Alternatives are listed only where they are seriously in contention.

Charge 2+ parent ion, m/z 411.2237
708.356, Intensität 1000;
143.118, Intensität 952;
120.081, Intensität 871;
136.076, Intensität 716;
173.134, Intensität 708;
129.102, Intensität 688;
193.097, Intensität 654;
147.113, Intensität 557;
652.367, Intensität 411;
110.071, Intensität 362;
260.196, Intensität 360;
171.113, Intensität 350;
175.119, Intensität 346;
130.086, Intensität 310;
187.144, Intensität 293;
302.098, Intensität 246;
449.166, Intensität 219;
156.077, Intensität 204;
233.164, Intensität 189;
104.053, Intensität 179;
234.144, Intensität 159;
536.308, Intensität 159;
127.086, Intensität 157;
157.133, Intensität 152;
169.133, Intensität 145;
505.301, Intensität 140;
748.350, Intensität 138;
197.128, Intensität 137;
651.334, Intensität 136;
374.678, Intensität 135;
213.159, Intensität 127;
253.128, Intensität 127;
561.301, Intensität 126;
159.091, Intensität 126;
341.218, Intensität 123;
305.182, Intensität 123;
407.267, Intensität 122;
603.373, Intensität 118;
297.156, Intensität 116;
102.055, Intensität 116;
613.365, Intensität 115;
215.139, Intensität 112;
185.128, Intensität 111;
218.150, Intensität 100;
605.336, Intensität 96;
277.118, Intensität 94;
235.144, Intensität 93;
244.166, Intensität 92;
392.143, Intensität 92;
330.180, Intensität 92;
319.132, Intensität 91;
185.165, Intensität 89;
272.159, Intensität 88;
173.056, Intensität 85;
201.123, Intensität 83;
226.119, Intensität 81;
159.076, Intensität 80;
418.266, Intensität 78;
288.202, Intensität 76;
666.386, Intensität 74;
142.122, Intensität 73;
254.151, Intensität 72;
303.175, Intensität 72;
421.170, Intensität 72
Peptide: IGDEFLK
Probability: 0.99
Modifications: none
Precursor error: -0.3 ppm
Cleavages seen: 6 of 6
Taxon: Arabidopsis thaliana
Fragment annotation: 102.055 = imm E; 120.081 = imm F; 129.102 = y1-H2O; 130.086 = y1-NH3; 143.118 = a2; 147.113 = y1; 171.113 = b2; 260.196 = y2; 302.098 = int GDE; 392.143 = int DEF; 407.267 = y3; 449.166 = int GDEF; 536.308 = y4; 651.334 = y5; 708.356 = y6

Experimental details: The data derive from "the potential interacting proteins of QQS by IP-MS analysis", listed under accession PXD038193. Species: Arabidopsis thaliana. Sample conditions: material: anthers; time: flower stage 12-15; genotype: QQS overexpression (35S:QQS-Flag); extract: anti-FLAG immunoprecipitation. Protease for the digest: trypsin. These are HCD spectra acquired on LTQ.